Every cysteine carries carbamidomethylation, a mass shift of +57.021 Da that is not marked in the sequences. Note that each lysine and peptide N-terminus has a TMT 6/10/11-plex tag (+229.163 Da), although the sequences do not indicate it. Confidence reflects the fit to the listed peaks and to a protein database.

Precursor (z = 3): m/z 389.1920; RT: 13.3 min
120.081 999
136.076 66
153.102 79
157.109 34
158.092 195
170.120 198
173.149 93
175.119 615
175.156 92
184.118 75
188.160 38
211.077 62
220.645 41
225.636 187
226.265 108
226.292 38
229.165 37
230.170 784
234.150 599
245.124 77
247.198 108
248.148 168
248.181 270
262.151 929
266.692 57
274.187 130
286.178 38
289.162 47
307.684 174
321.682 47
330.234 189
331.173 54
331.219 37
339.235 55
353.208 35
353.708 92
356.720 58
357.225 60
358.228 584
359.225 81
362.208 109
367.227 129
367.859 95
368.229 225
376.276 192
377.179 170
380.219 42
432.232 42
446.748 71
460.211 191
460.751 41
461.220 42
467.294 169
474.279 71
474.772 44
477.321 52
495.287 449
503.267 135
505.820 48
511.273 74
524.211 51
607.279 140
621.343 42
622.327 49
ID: QHFM(ox)DSR (prob. 99%)
PTMs: oxidation on M4 | Chemical formula: C46[13C]4H77N14[15N]O15S | Theoretical neutral mass: 1164.5549 Da | Share of listed intensity explained: 54% | Observed mass: 1164.554 Da | Stretches of unproven order: none
Ions assigned:
120.081 999 "imm. F"
136.076 66 "?"
153.102 79 "?"
157.109 34 "y1-H2O"
158.092 195 "y1-NH3"
170.120 198 "?"
173.149 93 "?"
175.119 615 "y1"
175.156 92 "?"
184.118 75 "?"
188.160 38 "?"
211.077 62 "?"
220.645 41 "?"
225.636 187 "?"
226.265 108 "?"
226.292 38 "?"
229.165 37 "?"
230.170 784 "tag ion"
234.150 599 "?"
245.124 77 "y2-NH3"
247.198 108 "?"
248.148 168 "b2²⁺"
248.181 270 "?"
262.151 929 "y2"
266.692 57 "?"
274.187 130 "?"
286.178 38 "?"
289.162 47 "?"
307.684 174 "?"
321.682 47 "b3²⁺"
330.234 189 "a1"
331.173 54 "?"
331.219 37 "?"
339.235 55 "?"
353.208 35 "?"
353.708 92 "?"
356.720 58 "?"
357.225 60 "?"
358.228 584 "b1"
359.225 81 "?"
362.208 109 "?"
367.227 129 "?"
367.859 95 "prec-CH4SO³⁺"
368.229 225 "?"
376.276 192 "?"
377.179 170 "y3"
380.219 42 "?"
432.232 42 "?"
446.748 71 "?"
460.211 191 "?"
460.751 41 "?"
461.220 42 "?"
467.294 169 "a2"
474.279 71 "?"
474.772 44 "?"
477.321 52 "?"
495.287 449 "b2"
503.267 135 "?"
505.820 48 "?"
511.273 74 "?"
524.211 51 "y4"
607.279 140 "?"
621.343 42 "?"
622.327 49 "?"

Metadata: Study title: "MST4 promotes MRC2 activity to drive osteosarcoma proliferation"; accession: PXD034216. This sample is of Homo sapiens origin. Conditions of this sample: strain: SaOS-2; material: osteosarcoma cells; tmt mix: MST4 overexpression and empty vector control, three replicates each. Proteolytic enzyme: trypsin. Fragment spectra were generated by HCD and measured on Orbitrap Fusion.